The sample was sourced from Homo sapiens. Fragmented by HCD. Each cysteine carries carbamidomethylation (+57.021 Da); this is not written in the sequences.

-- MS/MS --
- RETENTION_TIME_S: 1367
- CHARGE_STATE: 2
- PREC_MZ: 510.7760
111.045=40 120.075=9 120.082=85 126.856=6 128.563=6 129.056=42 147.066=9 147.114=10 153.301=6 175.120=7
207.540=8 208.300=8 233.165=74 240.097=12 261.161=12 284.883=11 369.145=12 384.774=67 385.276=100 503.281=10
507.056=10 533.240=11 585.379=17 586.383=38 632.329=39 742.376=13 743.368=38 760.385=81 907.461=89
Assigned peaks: 147.114 y1 +K; 503.281 y4 +QVE; 632.329 y5 +E; 760.385 y6 +Q; 907.461 y7 +F; 261.161 b2 +IF; 742.376 y6-H2O; 743.368 y6-NH3; 233.165 a2; 533.240 int FQEQ; 120.082 immonium F
Ranking:
1) IFQEQVEK (prob. 90%)
PTMs: none
Mass error: +8.5 ppm
Bonds covered: 5 of 7
Measured neutral mass: 1019.537 Da
Residues the ladder does not order: Q5-E7